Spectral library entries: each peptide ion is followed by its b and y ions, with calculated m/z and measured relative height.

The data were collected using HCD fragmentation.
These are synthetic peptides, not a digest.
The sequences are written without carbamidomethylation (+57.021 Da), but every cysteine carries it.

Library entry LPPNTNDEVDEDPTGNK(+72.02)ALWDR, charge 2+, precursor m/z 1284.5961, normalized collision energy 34
	175.119 / 2566 y1
	211.144 / 1482 b2
	290.146 / 809 y2
	476.225 / 1528 y3
	589.309 / 876 y4
	660.346 / 1208 y5
	860.462 / 578 y6
	974.505 / 511 y7
	980.468 / 261 b9
	1031.527 / 1279 y8
	1095.495 / 239 b10
	1132.575 / 273 y9
	1179.528 / 363 y20(2+)
	1228.054 / 4077 y21(2+)
	1229.627 / 10000 y10
	1339.565 / 378 b12
	1344.654 / 1039 y11
	1473.697 / 1187 y12
	1588.724 / 1479 y13
	1687.792 / 682 y14
	1816.835 / 472 y15

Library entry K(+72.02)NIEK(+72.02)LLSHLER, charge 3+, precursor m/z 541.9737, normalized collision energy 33
	175.119 / 2520 y1
	277.656 / 1194 y4(2+)
	304.162 / 1309 y2
	315.166 / 4968 b2
	321.172 / 905 y5(2+)
	377.714 / 848 y6(2+)
	379.208 / 418 b5(2+)
	417.246 / 2371 y3
	428.250 / 1700 b3
	434.256 / 793 y7(2+)
	534.314 / 3193 y8(2+)
	554.305 / 3787 y4
	557.293 / 1803 b4
	598.835 / 2401 y9(2+)
	641.337 / 10000 y5
	655.377 / 2869 y10(2+)
	660.880 / 369 b10(2+)
	712.399 / 1997 y11(2+)
	754.421 / 7974 y6
	757.409 / 1265 b5
	867.505 / 5591 y7
	870.493 / 573 b6
	1067.621 / 2822 y8
	1196.663 / 2275 y9
	1207.668 / 1058 b9

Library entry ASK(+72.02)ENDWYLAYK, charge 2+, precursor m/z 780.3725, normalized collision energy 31
	147.113 / 9375 y1
	159.076 / 6006 b2
	310.176 / 9067 y2
	359.193 / 2329 b3
	381.213 / 9253 y3
	488.235 / 4644 b4
	494.297 / 7803 y4
	536.759 / 472 y8(2+)
	601.280 / 1910 y9(2+)
	657.361 / 5737 y5
	701.338 / 1443 y10(2+)
	843.440 / 4414 y6
	958.467 / 2939 y7
	1066.448 / 233 b8
	1072.510 / 7876 y8
	1201.552 / 10000 y9
	1401.668 / 457 y10
	1413.632 / 97 b11
	1488.701 / 219 y11

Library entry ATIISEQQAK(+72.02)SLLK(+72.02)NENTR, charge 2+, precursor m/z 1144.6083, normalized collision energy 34
	173.092 / 851 b2
	175.119 / 1840 y1
	276.167 / 730 y2
	286.176 / 2168 b3
	390.210 / 2153 y3
	399.260 / 1220 b4
	486.292 / 438 b5
	519.252 / 1226 y4
	633.295 / 6250 y5
	743.393 / 619 b7
	833.411 / 6582 y6
	871.452 / 507 b8
	942.489 / 840 b9
	946.495 / 5708 y7
	1059.579 / 3406 y8
	1146.611 / 10000 y9
	1346.727 / 6685 y10
	1417.765 / 5962 y11
	1545.823 / 3516 y12
	1673.882 / 2184 y13
	1802.924 / 1501 y14
	1889.956 / 3174 y15

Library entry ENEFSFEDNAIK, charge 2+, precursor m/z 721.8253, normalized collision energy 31
	147.113 / 5366 y1
	244.093 / 6230 b2
	260.197 / 1068 y2
	331.234 / 826 y3
	373.135 / 4448 b3
	445.277 / 2207 y4
	462.227 / 360 y8(2+)
	520.204 / 111 b4
	535.761 / 270 y9(2+)
	560.304 / 2319 y5
	600.283 / 70 y10(2+)
	607.236 / 447 b5
	689.346 / 5083 y6
	836.415 / 7017 y7
	883.347 / 197 b7
	923.447 / 10000 y8
	998.374 / 61 b8
	1070.515 / 5649 y9
	1199.558 / 2241 y10
	1313.601 / 104 y11

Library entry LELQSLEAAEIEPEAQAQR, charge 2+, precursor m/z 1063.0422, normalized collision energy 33
	175.119 / 2729 y1
	243.134 / 4863 b2
	303.178 / 668 y2
	356.218 / 1078 b3
	374.215 / 869 y3
	502.273 / 754 y4
	571.309 / 726 b5
	573.310 / 1595 y5
	684.393 / 637 b6
	799.406 / 10000 y7
	928.448 / 4084 y8
	1041.532 / 4653 y9
	1170.575 / 4014 y10
	1241.612 / 4175 y11
	1312.649 / 5605 y12
	1441.692 / 4033 y13
	1554.776 / 1453 y14
	1641.808 / 1886 y15

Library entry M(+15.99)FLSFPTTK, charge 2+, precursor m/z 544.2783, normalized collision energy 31
	147.113 / 2610 y1
	248.160 / 2155 y2
	295.111 / 4995 b2
	340.684 / 38 y6(2+)
	349.208 / 890 y3
	408.195 / 4092 b3
	446.261 / 10000 y4
	593.329 / 2266 y5
	642.296 / 229 b5
	680.361 / 8340 y6
	793.445 / 7764 y7
	840.396 / 23 b7
	940.514 / 2183 y8

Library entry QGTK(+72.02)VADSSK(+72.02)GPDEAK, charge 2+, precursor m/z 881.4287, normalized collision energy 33
	147.113 / 1598 y1
	186.087 / 667 b2
	218.150 / 1533 y2
	287.135 / 2185 b3
	347.193 / 742 y3
	487.251 / 1288 b4
	559.272 / 2440 y5
	586.320 / 612 b5
	616.294 / 6230 y6
	816.410 / 1622 y7
	817.399 / 1139 y15(2+)
	903.442 / 1658 y8
	990.474 / 3828 y9
	1105.501 / 4119 y10
	1176.538 / 10000 y11
	1275.606 / 4280 y12
	1475.722 / 709 y13